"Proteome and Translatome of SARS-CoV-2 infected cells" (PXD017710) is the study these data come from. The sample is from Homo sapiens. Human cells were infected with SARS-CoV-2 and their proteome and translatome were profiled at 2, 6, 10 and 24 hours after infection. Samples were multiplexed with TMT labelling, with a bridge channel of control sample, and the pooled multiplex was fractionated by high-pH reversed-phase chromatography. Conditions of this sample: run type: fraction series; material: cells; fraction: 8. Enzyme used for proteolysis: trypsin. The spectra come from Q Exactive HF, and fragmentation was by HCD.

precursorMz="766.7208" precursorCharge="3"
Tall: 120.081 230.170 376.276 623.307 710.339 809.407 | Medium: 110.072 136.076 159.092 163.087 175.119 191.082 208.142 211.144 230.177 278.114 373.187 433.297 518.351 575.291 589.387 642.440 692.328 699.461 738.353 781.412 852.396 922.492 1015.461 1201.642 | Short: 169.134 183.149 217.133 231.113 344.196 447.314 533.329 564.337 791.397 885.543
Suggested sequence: (+229.16)-FMDSVIFTLYNYASNQR 99%
PTMs: a TMT 6/10/11-plex tag on the N-terminus
Elemental formula: C102[13C]4H157N24[15N]O30S
Calculated monoisotopic mass: 2297.1353 Da
Mass error: +2.3 ppm
Bonds covered: 9 of 16
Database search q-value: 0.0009
Source protein: Ras GTPase-activating-like protein IQGAP1 (IQGAP1, P46940)
Position in protein: 1001-1017
Measured neutral mass: 2297.141 Da
Order not fixed by the main ion series: F1-D3, F7-L9, A13-Q16
Ion assignments: 120.081 = F immonium, 809.407 = b(5), 710.339 = b(4), 230.170 = whole tag, 623.307 = b(3), 136.076 = Y immonium, 922.492 = b(6), 781.412 = a(5), 1015.461 = y(8), 852.396 = y(7), 175.119 = y(1), 575.291 = y(5), 738.353 = y(6), 692.328 = b(4)-H2O, 278.114 = int. YN, 791.397 = b(5)-H2O